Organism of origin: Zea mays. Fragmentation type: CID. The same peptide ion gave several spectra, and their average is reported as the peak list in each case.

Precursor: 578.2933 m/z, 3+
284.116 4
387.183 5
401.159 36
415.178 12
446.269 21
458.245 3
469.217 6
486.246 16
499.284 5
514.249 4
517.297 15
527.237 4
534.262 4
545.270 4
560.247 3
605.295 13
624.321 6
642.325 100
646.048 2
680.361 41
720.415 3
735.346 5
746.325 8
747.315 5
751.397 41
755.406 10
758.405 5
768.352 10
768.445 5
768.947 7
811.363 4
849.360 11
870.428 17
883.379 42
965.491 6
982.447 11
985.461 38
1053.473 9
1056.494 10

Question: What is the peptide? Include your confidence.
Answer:
1) HPGLEAYDVAYATAVR 99%

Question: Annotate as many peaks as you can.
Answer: y4 446.269 | y5-18 499.284 | y5 517.297 | b10^2+ 527.237 | b5 534.262 | b6 605.295 | y6 680.361 | y7 751.397 | b7 768.352 | b8 883.379 | y9 965.491 | b9 982.447 | b10 1053.473

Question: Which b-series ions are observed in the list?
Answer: b5, b6, b7, b8, b9 and b10.

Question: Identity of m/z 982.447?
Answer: m/z 982.447 represents b9, namely the first 9 residues (HPGLEAYDV), charge 1+.

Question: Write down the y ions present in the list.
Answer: y4, y5, y6, y7 and y9.